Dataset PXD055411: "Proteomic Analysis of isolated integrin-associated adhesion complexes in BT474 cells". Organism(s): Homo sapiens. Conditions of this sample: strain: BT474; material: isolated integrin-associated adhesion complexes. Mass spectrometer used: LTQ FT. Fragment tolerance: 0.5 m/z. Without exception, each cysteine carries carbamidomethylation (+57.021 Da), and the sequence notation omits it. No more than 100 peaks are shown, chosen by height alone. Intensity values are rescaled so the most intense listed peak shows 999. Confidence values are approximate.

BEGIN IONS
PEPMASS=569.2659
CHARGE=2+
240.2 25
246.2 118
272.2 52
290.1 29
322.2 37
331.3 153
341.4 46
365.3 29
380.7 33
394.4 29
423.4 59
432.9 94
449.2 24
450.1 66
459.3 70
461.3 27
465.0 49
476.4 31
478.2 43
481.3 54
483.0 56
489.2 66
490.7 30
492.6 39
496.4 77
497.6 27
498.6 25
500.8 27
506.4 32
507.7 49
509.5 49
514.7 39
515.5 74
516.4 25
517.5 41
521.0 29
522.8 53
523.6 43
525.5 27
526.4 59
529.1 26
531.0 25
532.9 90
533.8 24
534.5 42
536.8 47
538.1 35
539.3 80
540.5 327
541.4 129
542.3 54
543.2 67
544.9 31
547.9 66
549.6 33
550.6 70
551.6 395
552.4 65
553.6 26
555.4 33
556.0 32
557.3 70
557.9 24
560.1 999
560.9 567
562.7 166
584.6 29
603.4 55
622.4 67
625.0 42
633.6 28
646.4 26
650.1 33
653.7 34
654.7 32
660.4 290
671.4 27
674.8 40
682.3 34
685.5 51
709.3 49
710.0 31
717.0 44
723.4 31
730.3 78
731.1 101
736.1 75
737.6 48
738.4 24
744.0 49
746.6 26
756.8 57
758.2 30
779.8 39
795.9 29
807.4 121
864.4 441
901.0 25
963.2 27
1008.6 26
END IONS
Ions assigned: 459.3 = y3, 516.4 = y4, 603.4 = y5, 660.4 = y6, 807.4 = y7, 864.4 = y8, 432.9 = y8^2, 331.3 = b3, 478.2 = b4, 622.4 = b6, 246.2 = a2, 560.1 = precursor-H2O^2
Candidate: CLGFGSGHFR - high
Mods: only the fixed ones; Molecular formula: C50H72N16O13S; Mass error: -1.1 ppm; Intensity explained: 33%; Bonds covered: 6 of 9; Protein: Fibronectin (FN1, P02751); Residues: 2326-2335; Taxon: Homo sapiens; Stretches of unproven order: C1-L2, H8-R10